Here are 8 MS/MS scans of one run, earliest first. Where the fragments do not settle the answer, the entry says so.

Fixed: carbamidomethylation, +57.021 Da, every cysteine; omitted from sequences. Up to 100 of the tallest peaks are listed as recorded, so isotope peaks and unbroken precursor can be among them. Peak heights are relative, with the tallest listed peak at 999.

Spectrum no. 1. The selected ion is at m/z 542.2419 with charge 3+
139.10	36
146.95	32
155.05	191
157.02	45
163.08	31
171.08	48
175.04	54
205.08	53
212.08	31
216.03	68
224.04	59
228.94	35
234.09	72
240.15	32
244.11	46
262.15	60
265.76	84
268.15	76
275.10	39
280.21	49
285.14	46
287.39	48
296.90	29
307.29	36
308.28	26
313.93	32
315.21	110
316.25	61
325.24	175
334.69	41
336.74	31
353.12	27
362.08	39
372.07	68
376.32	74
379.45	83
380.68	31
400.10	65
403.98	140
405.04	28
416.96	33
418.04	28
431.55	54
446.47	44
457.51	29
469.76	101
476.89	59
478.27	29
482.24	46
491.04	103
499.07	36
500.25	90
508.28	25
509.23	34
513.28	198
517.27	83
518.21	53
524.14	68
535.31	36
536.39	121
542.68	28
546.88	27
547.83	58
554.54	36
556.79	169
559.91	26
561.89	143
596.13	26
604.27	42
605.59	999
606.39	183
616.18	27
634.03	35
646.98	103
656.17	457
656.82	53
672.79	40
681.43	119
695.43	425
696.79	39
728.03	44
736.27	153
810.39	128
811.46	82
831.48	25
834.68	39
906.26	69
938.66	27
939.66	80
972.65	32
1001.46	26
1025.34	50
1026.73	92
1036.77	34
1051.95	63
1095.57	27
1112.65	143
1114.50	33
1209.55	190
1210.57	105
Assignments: 379.45 y_3 +GFR, 478.27 y_4 +V, 535.31 y_5 +G, 695.43 y_6 +C, 810.39 y_7 +D, 469.76 y_8++ +K, 1112.65 y_10 +SS, 556.79 y_10++, 1209.55 y_11 +P, 605.59 y_11++, 403.98 y_11+++, 656.17 y_12++ +T, 736.27 y_13++ +C, 491.04 y_13+++, 155.05 b_2 +GP, 315.21 b_3 +C, 646.98 y_12-H2O++, 513.28 b_5 or y_9++, 517.27 y_5-H2O or y_14-H2O+++, 536.39 precursor-H2O+++, 811.46 y_7 13C, 1210.57 y_11 13C
Sequence: GPCTPSSKDCGVGFR
Estimated probability: 0.99
Modified residues: only the fixed ones
Source protein: Midkine (MDK, P21741)
Position in protein: 43-57
Taxon: Homo sapiens

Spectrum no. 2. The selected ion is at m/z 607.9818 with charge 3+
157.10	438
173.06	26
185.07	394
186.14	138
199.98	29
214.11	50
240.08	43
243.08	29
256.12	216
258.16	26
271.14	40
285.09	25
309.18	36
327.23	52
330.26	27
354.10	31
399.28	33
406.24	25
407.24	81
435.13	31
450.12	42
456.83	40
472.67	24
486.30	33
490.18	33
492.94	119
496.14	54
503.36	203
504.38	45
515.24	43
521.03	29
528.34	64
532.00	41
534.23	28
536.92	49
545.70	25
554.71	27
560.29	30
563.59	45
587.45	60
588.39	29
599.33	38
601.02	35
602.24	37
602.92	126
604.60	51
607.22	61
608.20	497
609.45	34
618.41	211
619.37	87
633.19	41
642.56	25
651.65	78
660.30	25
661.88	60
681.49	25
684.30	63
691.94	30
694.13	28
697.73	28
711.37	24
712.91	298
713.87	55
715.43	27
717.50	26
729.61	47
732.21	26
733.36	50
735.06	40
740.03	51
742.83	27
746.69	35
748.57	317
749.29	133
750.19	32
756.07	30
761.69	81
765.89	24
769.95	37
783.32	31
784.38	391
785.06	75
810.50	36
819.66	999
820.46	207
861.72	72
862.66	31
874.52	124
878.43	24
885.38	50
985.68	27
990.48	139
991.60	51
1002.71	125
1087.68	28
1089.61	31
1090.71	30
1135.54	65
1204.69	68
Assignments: 503.36 y_4, 990.48 y_8, 712.91 y_12++, 748.57 y_13++ +A, 784.38 y_14++ +A, 819.66 y_15++ +A, 185.07 b_2 +AL, 256.12 b_3 +A, 327.23 b_4 +A, 157.10 a_2, 602.92 y_10++ or b_12++, 618.41 y_5 or b_7, 504.38 y_4 13C, 991.60 y_8 13C
Sequence: ALAAAGYDVEKN(+0.98)N(+0.98)SRIK
Estimated probability: 0.90
Modified residues: deamidation on N12 and deamidation on N13

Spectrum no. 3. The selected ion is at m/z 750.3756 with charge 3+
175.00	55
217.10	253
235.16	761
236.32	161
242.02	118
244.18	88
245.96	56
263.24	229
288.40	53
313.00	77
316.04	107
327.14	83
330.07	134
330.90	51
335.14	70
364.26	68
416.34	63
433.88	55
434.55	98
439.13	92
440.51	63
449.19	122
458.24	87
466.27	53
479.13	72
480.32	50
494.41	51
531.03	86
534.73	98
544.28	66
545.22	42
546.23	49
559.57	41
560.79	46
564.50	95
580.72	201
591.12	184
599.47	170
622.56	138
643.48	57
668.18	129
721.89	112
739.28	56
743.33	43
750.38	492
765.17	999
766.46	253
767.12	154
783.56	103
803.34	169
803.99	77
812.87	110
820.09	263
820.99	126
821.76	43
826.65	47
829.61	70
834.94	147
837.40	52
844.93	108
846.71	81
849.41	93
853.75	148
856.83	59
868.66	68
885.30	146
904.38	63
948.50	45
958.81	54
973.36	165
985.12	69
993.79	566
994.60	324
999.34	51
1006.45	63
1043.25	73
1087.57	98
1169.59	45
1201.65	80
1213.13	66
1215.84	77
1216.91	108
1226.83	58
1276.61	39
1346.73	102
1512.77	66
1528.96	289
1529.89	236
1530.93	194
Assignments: 175.00 y_1 +R, 288.40 y_2 +L, 416.34 y_3 +K, 643.48 y_5 +IN, 1087.57 y_9, 544.28 y_9++, 1215.84 y_10 +Q, 449.19 y_11+++ +E, 1528.96 y_13 +PS, 765.17 y_13++, 591.12 y_15+++ +IQ, 993.79 y_17++ +TD, 1043.25 y_18++ +V, 263.24 b_2 +YV, 364.26 b_3 +T, 479.13 b_4 +D, 904.38 b_8, 803.34 b_14++, 826.65 y_7-H2O, 599.47 y_10-H2O++, 820.09 y_14-H2O++, 235.16 a_2, 1529.89 y_13 13C
Sequence: YVTDIQPSEQNESNINKLR picked at isotope +1
Estimated probability: 0.90
Lower-ranked matches: YVTDIQPSEQ(+0.98)NESNINKLR (confidence 0.05)
The extra dalton could be deamidation or an isotope peak.
Modified residues: none
Source protein: Shugoshin 2 (SGO2, Q562F6)
Position in protein: 595-613
Taxon: Homo sapiens

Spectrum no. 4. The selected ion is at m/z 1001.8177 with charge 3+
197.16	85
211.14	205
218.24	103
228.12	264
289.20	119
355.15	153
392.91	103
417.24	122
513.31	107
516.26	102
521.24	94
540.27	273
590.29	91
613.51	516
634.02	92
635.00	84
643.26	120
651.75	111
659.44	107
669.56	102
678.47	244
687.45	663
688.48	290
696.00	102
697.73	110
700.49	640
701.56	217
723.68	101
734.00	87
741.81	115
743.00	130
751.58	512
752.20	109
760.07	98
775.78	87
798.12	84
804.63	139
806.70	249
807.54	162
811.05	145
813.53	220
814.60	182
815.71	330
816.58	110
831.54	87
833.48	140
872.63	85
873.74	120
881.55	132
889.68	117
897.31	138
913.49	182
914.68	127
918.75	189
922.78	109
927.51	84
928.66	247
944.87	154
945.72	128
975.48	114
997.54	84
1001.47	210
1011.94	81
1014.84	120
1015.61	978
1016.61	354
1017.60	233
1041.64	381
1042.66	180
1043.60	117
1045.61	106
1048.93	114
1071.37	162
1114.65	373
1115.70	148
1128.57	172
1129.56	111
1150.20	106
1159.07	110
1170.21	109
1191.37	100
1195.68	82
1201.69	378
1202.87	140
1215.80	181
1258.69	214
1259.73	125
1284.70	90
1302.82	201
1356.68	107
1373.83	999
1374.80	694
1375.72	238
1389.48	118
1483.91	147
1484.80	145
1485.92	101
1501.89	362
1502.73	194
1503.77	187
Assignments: 218.24 y_2 +AK, 289.20 y_3 +A, 417.24 y_4 +Q, 516.26 y_5 +V, 613.51 y_6 +P, 700.49 y_7 +S, 813.53 y_8 +I, 928.66 y_9 +D, 1015.61 y_10 +S, 1114.65 y_11 +V, 1201.69 y_12 +S, 1258.69 y_13 +G, 1045.61 y_21++, 228.12 b_2 +AR, 540.27 b_5 +PSQ, 392.91 b_7++ +FP, 913.49 b_8 +E, 1041.64 b_9 +Q, 1128.57 b_10 +S, 1215.80 b_11 +S, 1302.82 b_12 +S, 1195.68 b_23++, 687.45 b_6 or y_14++, 751.58 y_15++ or b_14++, 815.71 y_16++ or b_15++, 1284.70 b_12-H2O or b_25-H2O++, 1356.68 b_13-NH3 or y_14-NH3, 1373.83 y_14 or b_13, 1501.89 y_15 or b_14, 701.56 y_7 13C, 914.68 b_8 13C, 1016.61 y_10 13C, 1042.66 b_9 13C, 1115.70 y_11 13C, 1129.56 b_10 13C, 1202.87 y_12 13C, 1259.73 y_13 13C
Sequence: ARPSQFPEQSSSAQQN(+0.98)GSVSDISPVQAAK picked at isotope +1
Estimated probability: 0.85
Lower-ranked matches: anything else (confidence 0.15)
Modified residues: deamidation on N16
Source protein: Kinesin-like protein KIF2A (KIF2A, O00139)
Position in protein: 118-146
Taxon: Homo sapiens

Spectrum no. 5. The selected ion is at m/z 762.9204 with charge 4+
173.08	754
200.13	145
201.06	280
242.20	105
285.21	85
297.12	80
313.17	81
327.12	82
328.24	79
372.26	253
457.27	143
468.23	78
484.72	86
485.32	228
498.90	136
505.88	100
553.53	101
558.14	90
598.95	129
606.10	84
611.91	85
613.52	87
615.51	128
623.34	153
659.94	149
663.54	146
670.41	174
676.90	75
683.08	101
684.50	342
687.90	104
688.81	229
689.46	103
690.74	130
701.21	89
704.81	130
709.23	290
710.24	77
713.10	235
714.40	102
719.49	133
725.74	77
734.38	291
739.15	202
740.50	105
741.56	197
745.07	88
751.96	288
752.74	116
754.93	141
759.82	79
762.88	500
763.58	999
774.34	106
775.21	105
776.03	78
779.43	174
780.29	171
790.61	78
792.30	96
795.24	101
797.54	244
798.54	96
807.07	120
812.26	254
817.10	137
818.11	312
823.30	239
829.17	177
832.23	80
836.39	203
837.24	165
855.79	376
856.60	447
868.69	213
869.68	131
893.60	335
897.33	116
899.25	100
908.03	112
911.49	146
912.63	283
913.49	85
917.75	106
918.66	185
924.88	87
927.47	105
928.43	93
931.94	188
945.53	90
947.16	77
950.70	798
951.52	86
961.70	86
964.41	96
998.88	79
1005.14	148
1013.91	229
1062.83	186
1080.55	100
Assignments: -
Sequence: no confident match

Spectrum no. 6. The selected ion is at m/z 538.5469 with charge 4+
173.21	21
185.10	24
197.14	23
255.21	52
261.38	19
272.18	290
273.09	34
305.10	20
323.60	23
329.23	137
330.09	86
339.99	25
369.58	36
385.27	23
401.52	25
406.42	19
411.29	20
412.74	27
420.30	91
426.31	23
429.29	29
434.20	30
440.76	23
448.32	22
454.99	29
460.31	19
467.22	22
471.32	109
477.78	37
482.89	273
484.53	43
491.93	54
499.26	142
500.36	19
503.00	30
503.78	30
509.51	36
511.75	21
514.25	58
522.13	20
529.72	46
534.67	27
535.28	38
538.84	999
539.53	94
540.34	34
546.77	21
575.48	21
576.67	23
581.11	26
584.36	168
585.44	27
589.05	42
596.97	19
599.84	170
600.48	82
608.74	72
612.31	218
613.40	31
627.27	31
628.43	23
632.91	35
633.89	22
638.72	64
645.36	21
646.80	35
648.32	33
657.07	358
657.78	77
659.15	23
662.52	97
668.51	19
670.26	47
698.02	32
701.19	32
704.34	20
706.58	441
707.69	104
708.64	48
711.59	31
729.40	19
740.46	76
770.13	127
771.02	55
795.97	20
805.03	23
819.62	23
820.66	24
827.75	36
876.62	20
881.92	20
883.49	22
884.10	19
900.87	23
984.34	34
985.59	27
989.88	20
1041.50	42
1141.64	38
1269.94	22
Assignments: 272.18 y_2 +PR, 514.25 y_4 +IE, 645.36 y_5 +M, 657.07 y_11++, 706.58 y_12++ +V, 883.49 y_15++ +LIK, 608.74 y_16+++ +G, 329.23 b_3 +RGN(+0.98), 499.26 b_5 +GL, 612.31 b_6 +I, 740.46 b_7 +K, 420.30 b_8++ +V, 477.78 b_9++ +N(+0.98), 632.91 b_12++ +GRP, 819.62 b_15++ +LEM, 255.21 y_2-NH3, 197.14 b_2-NH3, 471.32 a_5 or y_12+++, 584.36 b_11++ or a_6, 500.36 b_5 13C, 613.40 b_6 13C
Sequence: RGN(+0.98)GLIKVN(+0.98)GRPLEMIEPR
Estimated probability: 0.95
Modified residues: deamidation on N3 and deamidation on N9
Source protein: Small ribosomal subunit protein uS9 (RPS16, P62249)
Position in protein: 27-45
Taxon: Homo sapiens

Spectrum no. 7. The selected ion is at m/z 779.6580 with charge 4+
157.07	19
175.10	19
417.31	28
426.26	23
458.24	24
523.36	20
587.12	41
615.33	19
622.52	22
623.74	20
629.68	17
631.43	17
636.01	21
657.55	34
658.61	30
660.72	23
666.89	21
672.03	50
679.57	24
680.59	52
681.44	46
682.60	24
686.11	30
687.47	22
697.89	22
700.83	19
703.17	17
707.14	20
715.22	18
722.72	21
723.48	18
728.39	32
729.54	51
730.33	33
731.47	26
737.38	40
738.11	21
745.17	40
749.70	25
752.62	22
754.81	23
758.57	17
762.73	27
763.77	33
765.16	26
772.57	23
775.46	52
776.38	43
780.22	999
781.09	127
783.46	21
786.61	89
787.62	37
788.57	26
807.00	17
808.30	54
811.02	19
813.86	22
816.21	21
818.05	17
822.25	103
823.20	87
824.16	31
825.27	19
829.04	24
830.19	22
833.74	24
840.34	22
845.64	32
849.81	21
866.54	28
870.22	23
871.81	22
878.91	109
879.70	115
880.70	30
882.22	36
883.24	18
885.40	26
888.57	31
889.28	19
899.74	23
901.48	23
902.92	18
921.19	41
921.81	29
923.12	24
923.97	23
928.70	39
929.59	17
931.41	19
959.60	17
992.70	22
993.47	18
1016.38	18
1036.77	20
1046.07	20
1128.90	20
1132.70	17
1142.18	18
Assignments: -
Sequence: no peptide assigned

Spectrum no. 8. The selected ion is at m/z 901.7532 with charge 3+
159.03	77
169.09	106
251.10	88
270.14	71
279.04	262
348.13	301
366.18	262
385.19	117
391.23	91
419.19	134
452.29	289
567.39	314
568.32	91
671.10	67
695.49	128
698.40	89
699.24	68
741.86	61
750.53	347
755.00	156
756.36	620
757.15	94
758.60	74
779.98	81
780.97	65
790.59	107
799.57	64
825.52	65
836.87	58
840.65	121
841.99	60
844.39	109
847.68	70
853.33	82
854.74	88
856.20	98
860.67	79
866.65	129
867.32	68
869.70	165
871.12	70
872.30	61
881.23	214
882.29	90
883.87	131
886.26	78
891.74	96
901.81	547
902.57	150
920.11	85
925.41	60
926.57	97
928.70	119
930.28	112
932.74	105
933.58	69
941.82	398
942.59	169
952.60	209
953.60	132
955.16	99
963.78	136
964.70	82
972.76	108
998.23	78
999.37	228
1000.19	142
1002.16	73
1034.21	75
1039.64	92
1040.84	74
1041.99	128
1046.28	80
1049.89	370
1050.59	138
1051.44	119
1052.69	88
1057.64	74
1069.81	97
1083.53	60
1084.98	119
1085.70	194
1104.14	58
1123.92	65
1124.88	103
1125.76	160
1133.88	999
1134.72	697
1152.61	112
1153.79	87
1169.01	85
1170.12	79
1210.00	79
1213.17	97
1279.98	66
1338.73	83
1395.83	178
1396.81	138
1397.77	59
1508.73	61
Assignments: 452.29 y_3 +NYR, 567.39 y_4 +N(+0.98), 695.49 y_5 +K, 952.60 y_7 +AW, 1152.61 y_9 +TV, 1338.73 y_10 +W, 1395.83 y_11 +G, 698.40 y_11++, 1508.73 y_12 +L, 755.00 y_12++, 790.59 y_13++ +A, 869.70 y_15++ +GT, 941.82 y_17++ +GS, 999.37 y_18++ +D, 1049.89 y_19++ +T, 1084.98 y_20++ +A, 1133.88 y_21++ +P, 756.36 y_21+++, 1169.01 y_22++ +A, 779.98 y_22+++, 279.04 b_2 +YD, 366.18 b_3 +S, 419.19 b_4-H2O, 251.10 a_2, 348.13 b_3-H2O or y_5++, 159.03 imm. W, 568.32 y_4 13C, 953.60 y_7 13C, 1153.79 y_9 13C, 1396.81 y_11 13C
Sequence: YDSAPATDGSGTALGWTVAWKN(+0.98)NYR picked at isotope +1
Estimated probability: 0.85
Lower-ranked matches: anything else (confidence 0.15)
Modified residues: deamidation on N22
Source protein: Streptavidin (P22629)
Position in protein: 84-108
Taxon: Streptomyces avidinii

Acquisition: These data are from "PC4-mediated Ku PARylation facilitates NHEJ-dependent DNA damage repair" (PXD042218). Species: Homo sapiens. Sample conditions: strain: Huh7; material: cell lysate; treatment: immunoprecipitation with anti-PC4 antibody; extract: anti-PC4 immunoprecipitate. The digestion used trypsin. Instrument: Orbitrap Fusion (fragmentation by HCD). MS2 resolution: low (0.5 m/z tolerance).